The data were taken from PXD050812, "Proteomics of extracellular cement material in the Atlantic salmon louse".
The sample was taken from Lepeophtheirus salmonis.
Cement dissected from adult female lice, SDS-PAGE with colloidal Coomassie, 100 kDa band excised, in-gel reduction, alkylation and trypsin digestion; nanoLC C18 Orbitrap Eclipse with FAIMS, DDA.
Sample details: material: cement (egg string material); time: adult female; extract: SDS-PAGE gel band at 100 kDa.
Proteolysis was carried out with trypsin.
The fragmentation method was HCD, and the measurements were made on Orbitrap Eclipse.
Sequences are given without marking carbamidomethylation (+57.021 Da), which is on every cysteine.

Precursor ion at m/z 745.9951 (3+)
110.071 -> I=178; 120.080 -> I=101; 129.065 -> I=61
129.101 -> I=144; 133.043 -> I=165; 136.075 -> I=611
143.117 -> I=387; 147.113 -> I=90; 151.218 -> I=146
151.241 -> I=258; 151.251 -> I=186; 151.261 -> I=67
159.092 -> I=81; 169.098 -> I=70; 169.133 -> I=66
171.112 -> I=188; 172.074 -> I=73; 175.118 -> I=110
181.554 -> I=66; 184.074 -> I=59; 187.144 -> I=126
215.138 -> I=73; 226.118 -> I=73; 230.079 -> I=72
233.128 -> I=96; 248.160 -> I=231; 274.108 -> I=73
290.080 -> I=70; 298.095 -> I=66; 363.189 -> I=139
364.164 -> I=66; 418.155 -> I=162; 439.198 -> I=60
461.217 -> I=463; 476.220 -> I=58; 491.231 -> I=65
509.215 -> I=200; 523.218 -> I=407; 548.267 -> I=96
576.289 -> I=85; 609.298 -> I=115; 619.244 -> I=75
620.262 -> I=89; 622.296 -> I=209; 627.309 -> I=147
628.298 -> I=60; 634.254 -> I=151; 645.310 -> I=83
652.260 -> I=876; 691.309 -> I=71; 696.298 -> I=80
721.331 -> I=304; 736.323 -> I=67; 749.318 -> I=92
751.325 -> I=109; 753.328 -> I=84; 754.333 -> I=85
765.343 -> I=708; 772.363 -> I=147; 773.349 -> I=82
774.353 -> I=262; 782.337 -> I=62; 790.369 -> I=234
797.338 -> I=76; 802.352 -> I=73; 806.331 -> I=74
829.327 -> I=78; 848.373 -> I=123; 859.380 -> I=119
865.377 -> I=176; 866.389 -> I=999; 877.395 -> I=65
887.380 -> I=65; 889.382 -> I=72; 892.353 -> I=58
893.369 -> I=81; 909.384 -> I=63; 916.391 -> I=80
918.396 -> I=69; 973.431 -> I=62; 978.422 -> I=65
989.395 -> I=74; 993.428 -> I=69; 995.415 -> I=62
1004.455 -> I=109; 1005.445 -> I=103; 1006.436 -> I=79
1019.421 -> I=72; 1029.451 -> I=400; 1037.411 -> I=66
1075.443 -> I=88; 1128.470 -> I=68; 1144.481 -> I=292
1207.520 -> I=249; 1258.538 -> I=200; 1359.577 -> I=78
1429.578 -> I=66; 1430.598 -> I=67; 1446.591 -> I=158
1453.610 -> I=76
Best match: AVGSSGPAYSTNDYTIECDTK
Conf.: high
PTMs: only the fixed ones
Molecular formula: C93H142N24O38S
Calculated mass: 2234.9638 Da
Intensity explained: 54%
Bond coverage: 14 of 20
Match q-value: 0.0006
Measured neutral mass: 2234.963 Da
Order taken from the database: A1-V2, G3-G6, P7-A8, T11-N12
Marked peaks: y7 (866.389); y5 (652.260); y6 (765.343); immonium Y (136.075); y4 (523.218); y8 (1029.451); a2 (143.117); y9 (1144.481); b13 (1207.520); b9 (790.369); y2 (248.160); b2 (171.112); immonium C(cam) (133.043); STND internal (418.155); y12 (1446.591); y5-18 (634.254); b8 (627.309); b9-18 (772.363); y1-18 (129.101); y3 (363.189); TI-28 internal (187.144); y7-18 (848.373); b8-18 (609.298); y1 (147.113); y11 (1359.577); b15-18 (1453.610); GPA internal (226.118); TI internal (215.138); y15^2 (889.382); ND internal (230.079); PA internal (169.098); EC internal (290.080); y12-17 (1429.578); b10 (877.395); y16-17^2 (909.384)